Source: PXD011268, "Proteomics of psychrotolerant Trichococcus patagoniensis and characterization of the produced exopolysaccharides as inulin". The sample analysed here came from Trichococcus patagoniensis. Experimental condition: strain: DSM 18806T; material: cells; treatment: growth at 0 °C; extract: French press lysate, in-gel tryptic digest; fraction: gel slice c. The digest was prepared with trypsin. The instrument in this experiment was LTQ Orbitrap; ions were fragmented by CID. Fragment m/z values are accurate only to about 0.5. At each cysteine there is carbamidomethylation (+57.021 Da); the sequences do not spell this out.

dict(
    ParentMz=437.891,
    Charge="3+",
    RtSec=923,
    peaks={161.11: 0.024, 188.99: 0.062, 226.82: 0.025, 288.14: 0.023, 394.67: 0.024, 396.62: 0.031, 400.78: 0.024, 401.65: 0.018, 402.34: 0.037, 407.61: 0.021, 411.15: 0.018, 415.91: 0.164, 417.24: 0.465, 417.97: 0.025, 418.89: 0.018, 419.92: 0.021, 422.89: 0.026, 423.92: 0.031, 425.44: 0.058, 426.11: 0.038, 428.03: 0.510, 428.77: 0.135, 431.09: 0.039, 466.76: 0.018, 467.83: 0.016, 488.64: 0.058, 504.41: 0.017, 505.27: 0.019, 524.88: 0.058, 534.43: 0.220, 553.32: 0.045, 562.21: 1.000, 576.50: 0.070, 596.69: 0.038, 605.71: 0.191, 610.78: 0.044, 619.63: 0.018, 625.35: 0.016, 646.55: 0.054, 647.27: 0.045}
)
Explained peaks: y3 417.24; y9++ 562.21; y10++ 605.71; b2 188.99; a2 161.11
Possible identities:
  TSFDTQKSELR - 99%
PTMs: none; Formula: C55H90N16O21; Theoretical neutral mass: 1310.6466 Da; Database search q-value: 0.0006; Residues whose order the peaks leave open: F3-S8, E9-R11